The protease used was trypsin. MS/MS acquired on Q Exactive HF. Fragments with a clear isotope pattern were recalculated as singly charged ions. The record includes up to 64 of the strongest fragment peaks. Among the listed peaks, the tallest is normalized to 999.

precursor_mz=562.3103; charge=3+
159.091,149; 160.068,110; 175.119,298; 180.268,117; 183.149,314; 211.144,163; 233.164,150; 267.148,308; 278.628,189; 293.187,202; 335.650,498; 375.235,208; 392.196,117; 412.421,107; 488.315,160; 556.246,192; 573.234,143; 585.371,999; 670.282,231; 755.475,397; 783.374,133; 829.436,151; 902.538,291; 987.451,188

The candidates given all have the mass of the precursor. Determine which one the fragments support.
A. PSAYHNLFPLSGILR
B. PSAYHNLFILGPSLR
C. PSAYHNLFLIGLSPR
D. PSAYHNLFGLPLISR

D
The counts of b and y ions that match are 9 for A, 10 for B, 9 for C and 14 for D.

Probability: 0.99
Labelled peaks: 175.119 (y1); 375.235 (y3); 488.315 (y4); 585.371 (y5); 293.187 (y5^2+); 755.475 (y7); 902.538 (y8); 556.246 (b5); 278.628 (b5^2+); 670.282 (b6); 335.650 (b6^2+); 783.374 (b7); 392.196 (b7^2+); 987.451 (b9); 183.149 (int(LP-28)); 211.144 (int(LP))